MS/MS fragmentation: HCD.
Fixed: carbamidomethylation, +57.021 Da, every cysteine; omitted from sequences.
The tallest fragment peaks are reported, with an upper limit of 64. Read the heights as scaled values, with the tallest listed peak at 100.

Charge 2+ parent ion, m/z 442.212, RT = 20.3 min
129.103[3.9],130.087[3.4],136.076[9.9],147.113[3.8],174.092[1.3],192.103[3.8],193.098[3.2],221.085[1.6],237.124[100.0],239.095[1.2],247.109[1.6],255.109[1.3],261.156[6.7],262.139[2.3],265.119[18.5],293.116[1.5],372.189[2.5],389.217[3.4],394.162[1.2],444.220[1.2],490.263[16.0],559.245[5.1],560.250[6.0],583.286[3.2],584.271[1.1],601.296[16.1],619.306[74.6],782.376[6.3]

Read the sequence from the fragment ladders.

Charge 2+ and m/z 442.212 put the neutral mass of the precursor at 882.409 Da.

y ions, from the C-terminus, starting at water plus a proton (19.018):
y1 147.113: +128.095 = K
y 261.156: +114.043 = tentatively N, or G + G
y 389.217: +128.061 = Q
y 490.263: +101.046 = T
y 619.306: +129.043 = E
y 782.376: +163.070 = Y
Gap from the last y ion to MH+: 101.04 = T

b series from the N-terminal end, starting value H+ (1.007):
b2 265.119: +264.112 = possibly T + Y
b3 394.162: +129.043 = E

So far the sequence reads TYETQ<gap 114.043>K, with masses in place of the unread parts.

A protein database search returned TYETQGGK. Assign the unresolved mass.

GG weighs 114.043, for the gap of 114.043.
Total: 882.408 Da calculated, 882.409 Da from the precursor.

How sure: confident, 99%
Fragment annotation: 129.103: y1-H2O+, 130.087: y1-NH3+, 136.076: Y immonium, 147.113: y1+, 237.124: a2+, 247.109: b2-H2O+, 261.156: y3+, 265.119: b2+, 293.116: internal-YE, 372.189: y4-NH3+, 389.217: y4+, 394.162: b3+, 490.263: y5+, 601.296: y6-H2O+, 619.306: y6+, 782.376: y7+